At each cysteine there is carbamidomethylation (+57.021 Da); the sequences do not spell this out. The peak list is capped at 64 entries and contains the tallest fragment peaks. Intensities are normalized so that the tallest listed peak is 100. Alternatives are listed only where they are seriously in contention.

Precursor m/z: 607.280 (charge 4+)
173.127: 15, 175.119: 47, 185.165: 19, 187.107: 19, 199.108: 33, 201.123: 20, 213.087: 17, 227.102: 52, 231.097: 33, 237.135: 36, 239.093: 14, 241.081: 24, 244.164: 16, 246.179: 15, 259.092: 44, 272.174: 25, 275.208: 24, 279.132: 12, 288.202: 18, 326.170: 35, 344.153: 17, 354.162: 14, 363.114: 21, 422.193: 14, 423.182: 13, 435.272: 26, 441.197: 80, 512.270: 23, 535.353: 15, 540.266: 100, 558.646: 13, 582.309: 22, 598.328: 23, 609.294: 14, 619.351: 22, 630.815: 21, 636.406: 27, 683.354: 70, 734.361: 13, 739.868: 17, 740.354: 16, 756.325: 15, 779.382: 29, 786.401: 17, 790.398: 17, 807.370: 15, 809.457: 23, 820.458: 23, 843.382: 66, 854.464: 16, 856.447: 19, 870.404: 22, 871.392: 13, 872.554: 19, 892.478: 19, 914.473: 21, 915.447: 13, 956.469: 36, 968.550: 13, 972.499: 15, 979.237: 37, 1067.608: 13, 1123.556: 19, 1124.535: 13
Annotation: y2 = 275.208; y5 = 636.406; y9 = 1123.556; y10++ = 630.815; y12++ = 739.868; y14++ = 870.404; b2 = 227.102; b3 = 326.170; b4 = 441.197; b5 = 540.266; b4-H2O = 423.182; a2 = 199.108; a5 = 512.270
ID: PEVDVM[Oxidation]CTAFHDNEETFLKK [0.99]
Mods: oxidation on M6; Formula: C105H160N26O36S2; Bonds covered: 10 of 19; Source protein: Albumin (ALB, P02768); Protein positions: 142-161; Organism: Homo sapiens

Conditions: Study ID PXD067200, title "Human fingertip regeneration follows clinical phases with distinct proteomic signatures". Sample: Homo sapiens. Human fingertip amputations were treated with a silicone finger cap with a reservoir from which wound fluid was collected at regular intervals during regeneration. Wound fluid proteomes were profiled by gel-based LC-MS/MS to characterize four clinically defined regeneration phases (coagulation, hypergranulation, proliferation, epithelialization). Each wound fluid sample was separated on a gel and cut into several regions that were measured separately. The proteins underwent trypsin digestion. Note that the instrument was Q Exactive HF.